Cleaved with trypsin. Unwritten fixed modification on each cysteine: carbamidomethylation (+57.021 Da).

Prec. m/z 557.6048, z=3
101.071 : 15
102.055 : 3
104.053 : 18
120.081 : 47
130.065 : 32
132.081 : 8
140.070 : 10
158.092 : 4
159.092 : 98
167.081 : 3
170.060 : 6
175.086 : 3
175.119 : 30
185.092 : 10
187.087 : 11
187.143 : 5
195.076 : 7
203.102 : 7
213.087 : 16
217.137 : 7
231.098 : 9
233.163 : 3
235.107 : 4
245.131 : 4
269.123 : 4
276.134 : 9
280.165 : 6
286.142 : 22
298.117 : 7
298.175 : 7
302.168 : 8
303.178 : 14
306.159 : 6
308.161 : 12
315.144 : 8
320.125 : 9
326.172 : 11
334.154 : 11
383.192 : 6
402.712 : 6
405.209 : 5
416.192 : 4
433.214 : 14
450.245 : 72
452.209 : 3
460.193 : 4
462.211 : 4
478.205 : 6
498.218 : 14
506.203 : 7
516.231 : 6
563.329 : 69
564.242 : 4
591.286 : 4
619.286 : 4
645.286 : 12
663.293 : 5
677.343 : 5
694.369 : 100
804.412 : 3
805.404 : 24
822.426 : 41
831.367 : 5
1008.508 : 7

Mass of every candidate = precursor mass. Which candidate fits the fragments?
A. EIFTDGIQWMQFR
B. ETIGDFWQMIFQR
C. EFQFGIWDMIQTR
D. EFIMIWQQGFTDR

Answer: B
Match counts for b and y ions: 4 for A, 10 for B, 1 for C and 1 for D.

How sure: confident
Peaks accounted for: Q immonium (101.071) | a1 (102.055) | M immonium (104.053) | F immonium (120.081) | y1-NH3 (158.092) | W immonium (159.092) | y1 (175.119) | a2 (203.102) | b2-H2O (213.087) | MI-CO internal (217.137) | b2 (231.098) | MI internal (245.131) | FQ internal (276.134) | IGD internal (286.142) | y2 (303.178) | FW-CO internal (306.159) | WQ internal (315.144) | GDF internal (320.125) | b3-H2O (326.172) | FW internal (334.154) | b4-H2O (383.192) | y3-NH3 (433.214) | y3 (450.245) | FWQ internal (462.211) | b5-H2O (498.218) | GDFW internal (506.203) | b5 (516.231) | y4 (563.329) | b6-H2O (645.286) | b6 (663.293) | y5-NH3 (677.343) | y5 (694.369) | y6-NH3 (805.404) | y6 (822.426) | b7-H2O (831.367) | y7 (1008.508)